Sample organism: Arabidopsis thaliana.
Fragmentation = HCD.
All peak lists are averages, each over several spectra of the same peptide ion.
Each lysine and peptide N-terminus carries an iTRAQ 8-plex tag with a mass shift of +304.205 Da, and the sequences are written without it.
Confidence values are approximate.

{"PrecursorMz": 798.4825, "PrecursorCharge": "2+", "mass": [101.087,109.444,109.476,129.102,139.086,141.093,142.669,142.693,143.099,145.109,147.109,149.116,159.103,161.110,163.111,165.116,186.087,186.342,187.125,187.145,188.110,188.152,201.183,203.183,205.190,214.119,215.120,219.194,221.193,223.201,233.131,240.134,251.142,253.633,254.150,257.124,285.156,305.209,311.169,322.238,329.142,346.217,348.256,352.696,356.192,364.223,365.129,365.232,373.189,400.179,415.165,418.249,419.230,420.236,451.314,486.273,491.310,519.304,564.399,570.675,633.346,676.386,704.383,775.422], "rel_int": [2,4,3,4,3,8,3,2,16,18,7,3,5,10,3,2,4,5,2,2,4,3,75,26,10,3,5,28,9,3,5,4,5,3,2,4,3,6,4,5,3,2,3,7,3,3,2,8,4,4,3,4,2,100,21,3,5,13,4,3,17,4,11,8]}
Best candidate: DVNAAVGTIK
Confidence: 0.99
Alternatives: none
Chemical formula: C56[13C]14H122N18[15N]2O21
Calculated monoisotopic mass: 1594.9504 Da
Cleavages seen: 7 of 9
Stretches of unproven order: V6-T8
Peaks accounted for: internal-NAA 257.12 | internal-VNA 285.16 | whole tag 305.21 | internal-VNAA 356.19 | b1 420.24 | y1 451.31 | a2 491.31 | b2 519.30 | y2 564.40 | b3 633.35 | a4 676.39 | b4 704.38 | b5 775.42